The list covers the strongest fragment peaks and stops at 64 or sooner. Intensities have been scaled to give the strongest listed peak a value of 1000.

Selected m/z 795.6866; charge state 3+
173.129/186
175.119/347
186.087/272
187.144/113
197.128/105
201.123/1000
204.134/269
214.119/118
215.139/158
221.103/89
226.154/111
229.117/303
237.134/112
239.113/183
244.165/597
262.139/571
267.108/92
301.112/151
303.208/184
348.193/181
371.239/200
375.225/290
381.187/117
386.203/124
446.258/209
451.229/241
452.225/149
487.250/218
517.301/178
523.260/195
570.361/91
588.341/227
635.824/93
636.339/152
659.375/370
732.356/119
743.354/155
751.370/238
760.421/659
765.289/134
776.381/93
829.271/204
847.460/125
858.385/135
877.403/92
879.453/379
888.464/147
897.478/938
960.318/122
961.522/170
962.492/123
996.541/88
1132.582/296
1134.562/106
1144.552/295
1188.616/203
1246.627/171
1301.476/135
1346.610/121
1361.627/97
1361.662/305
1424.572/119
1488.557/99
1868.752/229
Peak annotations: 262.139 = y2 +DK, 375.225 = y3 +L, 446.258 = y4 +A, 517.301 = y5 +A, 588.341 = y6 +A, 659.375 = y7 +A, 760.421 = y8 +T, 897.478 = y9 +H, 996.541 = y10 +V, 186.087 = b2 +NA, 301.112 = b3 +D, 829.271 = b7, 960.318 = b8 +M, 1488.557 = b13, 1868.752 = b17, 879.453 = y9-H2O, 1424.572 = b13-CH4SO, 214.119 = int(AAA), 381.187 = int(HTAA)
Candidate peptides:
#1 NADM(ox)HEDMQETAVHTAAAALDK [0.90]
#2 NADMHEDM(ox)QETAVHTAAAALDK [0.10]
Elemental formula: C96H153N29O38S2 | Theoretical neutral mass: 2384.0373 Da | Error: +0.3 ppm | Share of listed intensity explained: 38% | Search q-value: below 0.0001 | From protein: Probable dynein light chain (Q94748)

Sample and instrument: Organism: Schistosoma mansoni. Sample details: material: male posterior third (back end); time: adult, 45 days after mouse infection; sex: male. The peptides come from proteins digested with trypsin.